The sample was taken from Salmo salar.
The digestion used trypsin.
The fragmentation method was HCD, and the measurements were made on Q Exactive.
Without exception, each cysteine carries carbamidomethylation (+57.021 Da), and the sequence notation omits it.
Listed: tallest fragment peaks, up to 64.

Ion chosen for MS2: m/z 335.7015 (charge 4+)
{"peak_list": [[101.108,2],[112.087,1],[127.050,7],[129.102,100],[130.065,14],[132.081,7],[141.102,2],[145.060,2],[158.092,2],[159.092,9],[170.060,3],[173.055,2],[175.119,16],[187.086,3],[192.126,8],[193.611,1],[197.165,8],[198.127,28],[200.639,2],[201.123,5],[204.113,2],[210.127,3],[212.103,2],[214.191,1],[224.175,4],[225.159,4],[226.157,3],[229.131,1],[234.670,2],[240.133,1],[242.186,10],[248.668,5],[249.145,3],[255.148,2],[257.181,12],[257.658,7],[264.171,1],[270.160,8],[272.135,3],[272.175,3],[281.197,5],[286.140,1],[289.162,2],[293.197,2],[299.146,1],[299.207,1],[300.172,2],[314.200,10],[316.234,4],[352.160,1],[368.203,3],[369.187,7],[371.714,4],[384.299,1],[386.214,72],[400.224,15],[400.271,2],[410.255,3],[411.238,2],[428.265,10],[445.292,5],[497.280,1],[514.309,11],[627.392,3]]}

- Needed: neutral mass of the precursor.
  1338.777 Da, i.e. (m/z − 1.00728) × 4.

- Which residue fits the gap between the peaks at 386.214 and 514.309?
  The gap is 128.095, which matches lysine (K), residue mass 128.095.

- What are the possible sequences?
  {"KIWIGDLKPNR": "near certain, 99%"}

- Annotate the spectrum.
  175.119 y1
289.162 y2
386.214 y3
193.611 y3 2+
514.309 y4
257.658 y4 2+
627.392 y5
314.200 y5 2+
371.714 y6 2+
400.224 y7 2+
242.186 b2
428.265 b3
158.092 y1-NH3
272.135 y2-NH3
368.203 y3-H2O
369.187 y3-NH3
497.280 y4-NH3
249.145 y4-NH3 2+
224.175 b2-H2O
225.159 b2-NH3
410.255 b3-H2O
411.238 b3-NH3
101.108 a1
214.191 a2
400.271 a3
145.060 internal GD-CO
173.055 internal GD
212.103 internal PN
226.157 internal KP
272.175 internal IW-CO
286.140 internal IGD
300.172 internal IW
112.087 R-NH3 immonium
159.092 W immonium

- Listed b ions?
  b2 and b3.

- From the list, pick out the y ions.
  y1, y2, y3, y4, y5, y6 and y7.